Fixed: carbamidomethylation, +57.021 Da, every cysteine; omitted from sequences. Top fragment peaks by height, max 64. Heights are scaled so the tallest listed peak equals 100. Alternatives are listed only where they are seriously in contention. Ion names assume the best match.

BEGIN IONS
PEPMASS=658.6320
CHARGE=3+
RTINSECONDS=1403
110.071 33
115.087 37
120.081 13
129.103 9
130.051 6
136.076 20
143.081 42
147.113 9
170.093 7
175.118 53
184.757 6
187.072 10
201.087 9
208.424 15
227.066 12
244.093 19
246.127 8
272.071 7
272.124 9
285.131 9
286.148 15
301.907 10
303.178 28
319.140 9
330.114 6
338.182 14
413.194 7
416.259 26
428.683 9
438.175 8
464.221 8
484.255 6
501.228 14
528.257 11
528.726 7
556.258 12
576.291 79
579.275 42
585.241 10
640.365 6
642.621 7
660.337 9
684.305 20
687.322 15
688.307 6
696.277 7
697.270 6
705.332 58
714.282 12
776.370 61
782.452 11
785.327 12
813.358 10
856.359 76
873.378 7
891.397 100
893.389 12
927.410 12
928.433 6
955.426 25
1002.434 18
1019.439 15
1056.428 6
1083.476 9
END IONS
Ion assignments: 110.071: immonium H, 115.087: a2+, 120.081: immonium F, 143.081: b2+, 175.118: y1+, 187.072: internal DA, 201.087: internal AE, 244.093: internal QD, 272.124: b3+, 286.148: y2-NH3+, 303.178: y2+, 413.194: internal FHQ, 416.259: y3+, 428.683: b8++, 438.175: internal HQGD, 501.228: y8-H2O++, 528.257: a5+, 556.258: b5+, 576.291: y4+, 684.305: b6+, 687.322: y5-H2O+, 688.307: y5-NH3+, 705.332: y5+, 776.370: y6+, 856.359: b8+, 873.378: y7-H2O+, 891.397: y7+, 955.426: b9+, 1002.434: y8-NH3+, 1083.476: b10+
What it could be:
1) AAEFHQGDVQDAECLQR, 0.99
PTMs: only the fixed ones
Formula: C81H124N26O30S
Theoretical neutral mass: 1972.8697 Da
Precursor error: +2.2 ppm
Share of listed intensity explained: 70%
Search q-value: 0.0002
Neutral mass: 1972.874 Da
Residues the ladder does not order: F4-H5, G7-D8

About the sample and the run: Digestion: trypsin. The measurements used Q Exactive as the mass spectrometer and HCD for fragmentation.